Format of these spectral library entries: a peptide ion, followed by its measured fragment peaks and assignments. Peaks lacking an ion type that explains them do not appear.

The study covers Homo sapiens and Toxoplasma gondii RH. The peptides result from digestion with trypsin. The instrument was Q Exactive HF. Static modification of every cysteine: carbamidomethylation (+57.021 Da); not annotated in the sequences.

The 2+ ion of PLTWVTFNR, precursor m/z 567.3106
175.119 0.010 (y1); 183.150 0.065 (a2); 211.144 0.038 (b2); 260.140 0.013 (y4-H2O^2); 272.136 0.011 (y2-NH3); 288.136 0.017 (int. TW); 294.184 0.010 (b3-H2O); 312.193 0.033 (b3);
419.203 0.014 (y3-NH3); 436.229 0.018 (y3); 520.253 0.022 (y4-NH3); 537.279 0.162 (y4); 619.324 0.011 (y5-NH3); 636.347 0.283 (y5); 804.409 0.028 (y6-H2O); 822.427 0.432 (y6);
905.467 0.070 (y7-H2O); 923.474 1.000 (y7); 1018.541 0.055 (y8-H2O); 1036.561 0.373 (y8)
Match probability: 99%

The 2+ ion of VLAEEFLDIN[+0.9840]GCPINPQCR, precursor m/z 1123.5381
120.081 0.015 (immonium F); 175.120 0.026 (y1); 185.163 0.015 (a2); 259.091 0.013 (int. EE); 277.120 0.022 (int. EF); 284.198 0.010 (b3); 325.187 0.013 (int. PIN); 330.129 0.012 (int. AEE);
376.190 0.022 (int. FLD); 413.244 0.016 (b4); 543.234 0.045 (y4-NH3); 560.263 0.371 (y4); 657.272 0.056 (y5-NH3); 674.308 0.237 (y5); 689.356 0.110 (b6); 884.445 0.760 (y7);
917.449 0.064 (b8); 1044.464 0.102 (y8); 1101.494 1.000 (y9); 1202.604 0.117 (b11); 1216.517 0.567 (y10); 1329.612 0.246 (y11); 1444.629 0.628 (y12); 1557.687 0.155 (y13)
Match probability: 99%